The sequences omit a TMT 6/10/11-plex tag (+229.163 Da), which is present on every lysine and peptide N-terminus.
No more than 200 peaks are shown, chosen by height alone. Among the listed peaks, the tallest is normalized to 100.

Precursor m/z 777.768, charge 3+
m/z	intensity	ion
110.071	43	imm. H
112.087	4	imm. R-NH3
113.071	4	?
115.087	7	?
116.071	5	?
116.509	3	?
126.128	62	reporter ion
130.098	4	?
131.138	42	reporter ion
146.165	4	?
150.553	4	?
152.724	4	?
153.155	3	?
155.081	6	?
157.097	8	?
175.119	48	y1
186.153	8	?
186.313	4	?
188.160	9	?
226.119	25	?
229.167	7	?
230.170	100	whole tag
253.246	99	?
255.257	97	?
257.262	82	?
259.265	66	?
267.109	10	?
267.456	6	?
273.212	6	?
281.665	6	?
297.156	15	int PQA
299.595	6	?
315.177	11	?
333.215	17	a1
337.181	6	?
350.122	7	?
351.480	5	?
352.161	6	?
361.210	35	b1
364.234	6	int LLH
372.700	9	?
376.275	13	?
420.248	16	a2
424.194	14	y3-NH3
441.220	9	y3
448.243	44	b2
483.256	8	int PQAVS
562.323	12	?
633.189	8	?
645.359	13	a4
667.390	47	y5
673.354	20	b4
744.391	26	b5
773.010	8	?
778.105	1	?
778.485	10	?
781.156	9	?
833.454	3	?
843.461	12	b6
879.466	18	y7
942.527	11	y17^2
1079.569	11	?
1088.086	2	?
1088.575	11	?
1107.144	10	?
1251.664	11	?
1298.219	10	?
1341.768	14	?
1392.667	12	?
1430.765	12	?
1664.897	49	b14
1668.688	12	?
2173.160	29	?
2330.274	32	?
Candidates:
1) MSPQAVSPGLVRPDLLHER (confidence 0.99)
Chemical formula: C99[13C]4H172N29[15N]O29S | Explained intensity: 47% | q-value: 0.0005 | Measured neutral mass: 2330.282 Da | Cleavage: one end was not made by the enzyme | Order not shown by the fragments: P3-Q4, S7-R12, P13-D14, H17-E18

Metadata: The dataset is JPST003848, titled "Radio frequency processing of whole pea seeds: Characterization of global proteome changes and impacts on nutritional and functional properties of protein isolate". The sample was sourced from Lathyrus oleraceus subsp. oleraceus. Conditions of this sample: material: seed protein isolate. The protein sample was treated with trypsin for digestion. Which instrument? Q Exactive.